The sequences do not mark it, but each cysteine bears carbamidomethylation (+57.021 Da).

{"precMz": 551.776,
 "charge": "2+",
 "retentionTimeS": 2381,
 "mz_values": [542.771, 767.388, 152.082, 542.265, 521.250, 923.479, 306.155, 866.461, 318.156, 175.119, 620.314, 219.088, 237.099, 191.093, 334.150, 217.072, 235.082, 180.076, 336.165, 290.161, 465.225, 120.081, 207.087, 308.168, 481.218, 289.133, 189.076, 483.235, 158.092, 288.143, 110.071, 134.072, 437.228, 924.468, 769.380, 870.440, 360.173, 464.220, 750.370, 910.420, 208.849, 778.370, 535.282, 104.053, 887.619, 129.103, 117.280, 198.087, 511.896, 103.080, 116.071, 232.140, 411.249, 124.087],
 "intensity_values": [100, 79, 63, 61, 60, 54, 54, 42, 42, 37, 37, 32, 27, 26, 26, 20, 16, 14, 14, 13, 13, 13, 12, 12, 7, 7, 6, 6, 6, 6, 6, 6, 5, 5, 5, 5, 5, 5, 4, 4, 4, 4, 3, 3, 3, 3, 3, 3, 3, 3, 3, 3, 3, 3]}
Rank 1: (ac)-HGVFVGSAMR (0.90)
Modified residues: acetylation on the N-terminus; Chemical formula: C48H75N15O13S; Explained intensity: 74%; Bond coverage: 8 of 9; From protein: Phosphoenolpyruvate carboxykinase [GTP], mitochondrial (PCK2, Q16822); Protein positions: 470-479; Species: Homo sapiens; Measured neutral mass: 1101.537 Da
Fragment annotation: y1 175.12; y2 306.16; y4 464.22; y5 521.25; y6 620.31; y7 767.39; y8 866.46; y9 923.48; b1 180.08; b2 237.10; b3 336.17; b4 483.24; y1-NH3 158.09; y2-NH3 289.13; y3-NH3 360.17; y7-NH3 750.37; b2-H2O 219.09; b3-H2O 318.16; b4-H2O 465.23; b9-H2O 910.42; a1 152.08; a3 308.17; prec-H2O²⁺ 542.77; imm M 104.05; imm H 110.07; imm F 120.08

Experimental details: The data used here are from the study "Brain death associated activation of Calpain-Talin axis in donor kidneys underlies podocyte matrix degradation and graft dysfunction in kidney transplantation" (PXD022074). organism=Homo sapiens. Protein digestion was performed with trypsin. Data were collected on Q Exactive HF.